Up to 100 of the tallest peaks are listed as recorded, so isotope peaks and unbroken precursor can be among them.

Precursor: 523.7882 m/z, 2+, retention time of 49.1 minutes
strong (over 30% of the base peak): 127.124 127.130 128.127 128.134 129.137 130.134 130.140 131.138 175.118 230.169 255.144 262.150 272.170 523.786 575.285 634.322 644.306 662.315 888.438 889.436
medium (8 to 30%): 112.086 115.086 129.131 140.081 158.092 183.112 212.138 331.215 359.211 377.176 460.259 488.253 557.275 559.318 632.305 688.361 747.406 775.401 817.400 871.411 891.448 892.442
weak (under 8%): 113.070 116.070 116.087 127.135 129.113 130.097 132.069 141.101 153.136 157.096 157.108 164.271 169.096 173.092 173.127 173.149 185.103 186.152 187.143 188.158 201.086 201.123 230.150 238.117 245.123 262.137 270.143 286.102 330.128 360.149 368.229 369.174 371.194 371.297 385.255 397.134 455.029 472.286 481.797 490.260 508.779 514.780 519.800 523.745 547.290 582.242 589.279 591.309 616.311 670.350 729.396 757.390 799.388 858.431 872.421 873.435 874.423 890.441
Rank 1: (+229.16)-EESSIPR, 0.99
Modifications: a TMT 6/10/11-plex tag on the N-terminus
Intensity explained: 74%
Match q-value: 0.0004
Species: Homo sapiens
Stretches of unproven order: none
Annotation:
m/z 112.086: R-NH3 immonium
m/z 127.124: reporter ion
m/z 127.130: reporter ion
m/z 127.135: reporter ion
m/z 128.127: reporter ion
m/z 128.134: reporter ion
m/z 129.113: R immonium
m/z 129.131: reporter ion
m/z 129.137: reporter ion
m/z 130.134: reporter ion
m/z 130.140: reporter ion
m/z 131.138: reporter ion
m/z 157.108: y1-H2O
m/z 158.092: y1-NH3
m/z 173.127: int SI-CO
m/z 175.118: y1
m/z 183.112: int SI-H2O
m/z 201.123: int SI
m/z 230.169: cleaved tag
m/z 255.144: y2-NH3
m/z 272.170: y2
m/z 331.215: a1
m/z 359.211: b1
m/z 368.229: y3-NH3
m/z 385.255: y3
m/z 460.259: a2
m/z 472.286: y4
m/z 488.253: b2
m/z 514.780: p-H2O^2
m/z 523.786: p^2
m/z 547.290: a3
m/z 557.275: b3-H2O
m/z 559.318: y5
m/z 575.285: b3
m/z 634.322: a4
m/z 644.306: b4-H2O
m/z 662.315: b4
m/z 670.350: y6-H2O
m/z 688.361: y6
m/z 747.406: a5
m/z 757.390: b5-H2O
m/z 775.401: b5

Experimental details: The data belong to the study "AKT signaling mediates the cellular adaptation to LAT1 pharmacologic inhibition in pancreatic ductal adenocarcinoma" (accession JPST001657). Derived from Homo sapiens. The sample: strain: MIA PaCa-2; material: cells. Proteins were proteolysed with trypsin. The spectra were recorded on Q Exactive.